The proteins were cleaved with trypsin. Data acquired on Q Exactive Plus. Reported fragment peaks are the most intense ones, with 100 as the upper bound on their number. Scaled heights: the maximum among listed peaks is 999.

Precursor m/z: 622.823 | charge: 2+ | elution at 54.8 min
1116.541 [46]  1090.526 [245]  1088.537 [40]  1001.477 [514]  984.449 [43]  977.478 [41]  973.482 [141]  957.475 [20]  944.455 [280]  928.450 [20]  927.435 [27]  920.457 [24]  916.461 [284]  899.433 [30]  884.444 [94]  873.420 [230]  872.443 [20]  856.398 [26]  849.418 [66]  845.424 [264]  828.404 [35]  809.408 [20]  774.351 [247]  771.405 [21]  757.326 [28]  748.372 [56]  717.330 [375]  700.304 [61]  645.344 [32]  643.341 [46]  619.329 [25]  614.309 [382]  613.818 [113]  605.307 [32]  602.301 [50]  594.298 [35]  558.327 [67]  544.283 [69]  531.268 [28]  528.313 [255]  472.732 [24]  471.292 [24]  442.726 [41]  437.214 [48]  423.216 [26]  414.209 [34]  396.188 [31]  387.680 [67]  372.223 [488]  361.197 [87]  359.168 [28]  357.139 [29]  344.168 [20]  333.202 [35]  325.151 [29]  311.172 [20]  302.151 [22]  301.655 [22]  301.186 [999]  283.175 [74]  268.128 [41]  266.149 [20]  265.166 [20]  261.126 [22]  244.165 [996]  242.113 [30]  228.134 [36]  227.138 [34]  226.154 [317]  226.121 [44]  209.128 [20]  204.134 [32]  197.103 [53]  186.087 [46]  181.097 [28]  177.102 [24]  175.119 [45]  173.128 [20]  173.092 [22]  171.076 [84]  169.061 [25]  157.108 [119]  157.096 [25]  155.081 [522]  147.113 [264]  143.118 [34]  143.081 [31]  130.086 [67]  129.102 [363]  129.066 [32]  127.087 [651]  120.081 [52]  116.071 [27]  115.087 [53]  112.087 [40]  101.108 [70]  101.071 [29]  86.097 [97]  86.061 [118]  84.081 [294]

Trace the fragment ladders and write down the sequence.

For precursor m/z 622.823 and charge 2+: neutral mass 1243.631 Da.

y-ion ladder, read starting at the C-terminus, from H2O plus a proton (19.018):
y1 147.113: +128.095 = K
y2 244.165: +97.052 = P
y3 301.186: +57.021 = G
y4 372.223: +71.037 = A
y5 471.292: +99.069 = V
y6 528.313: +57.021 = G
y7 643.341: +115.028 = D
y? 884.444: +241.103 = an unassigned stretch
y? 1088.537: +204.093 = a gap that could be F + G
MH+ - last y ion: 156.10 = R

b ladder, read from the N-terminal end, beginning with a proton (1.007):
b? 361.197: +360.190 = an unassigned stretch
b? 602.301: +241.104 = an unassigned stretch
b? 717.330: +115.029 = D
b? 774.351: +57.021 = G
b? 873.420: +99.069 = V
b? 944.455: +71.035 = A
b? 1001.477: +57.022 = G
Subtracting water and the last b ion from MH+: 225.15 = a gap that could be K + P

From these steps alone: R(204.093 Da)(241.104 Da)DGVAGPK.

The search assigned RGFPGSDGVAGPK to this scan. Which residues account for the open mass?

GF accounts for the 204.093 gap (calc. 204.090).
PGS accounts for the 241.104 gap (calc. 241.106).
The whole peptide comes to 1243.631 Da, against 1243.631 measured.

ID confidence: 99%
Peak identities: imm K-NH3 84.081 | int(AG-CO) 101.071 | imm K 101.108 | imm R-NH3 112.087 | imm F 120.081 | int(PG-CO) 127.087 | int(AG) 129.066 | y1-H2O 129.102 | y1-NH3 130.086 | y1 147.113 | int(PG) 155.081 | int(GV) 157.096 | b2-NH3 197.103 | y2-H2O 226.154 | y2-NH3 227.138 | int(GVA) 228.134 | int(PGS) 242.113 | y2 244.165 | y3-H2O 283.175 | y3 301.186 | b6 2+ 301.655 | int(GFP) 302.151 | a3 333.202 | b3-NH3 344.168 | int(PGSD) 357.139 | b7 2+ 359.168 | b3 361.197 | y4 372.223 | b8 2+ 387.680 | b9 2+ 437.214 | y10 2+ 442.726 | y5 471.292 | b10 2+ 472.732 | y6 528.313 | b6 602.301 | precursor-H2O 2+ 613.818 | precursor-NH3 2+ 614.309 | y7 643.341 | b7-NH3 700.304 | b7 717.330 | b8-NH3 757.326 | b8 774.351 | a9 845.424 | b9-NH3 856.398 | b9 873.420 | y10 884.444 | a10 916.461 | b10-NH3 927.435 | b10 944.455 | a11 973.482 | b11-NH3 984.449 | b11 1001.477 | y12 1088.537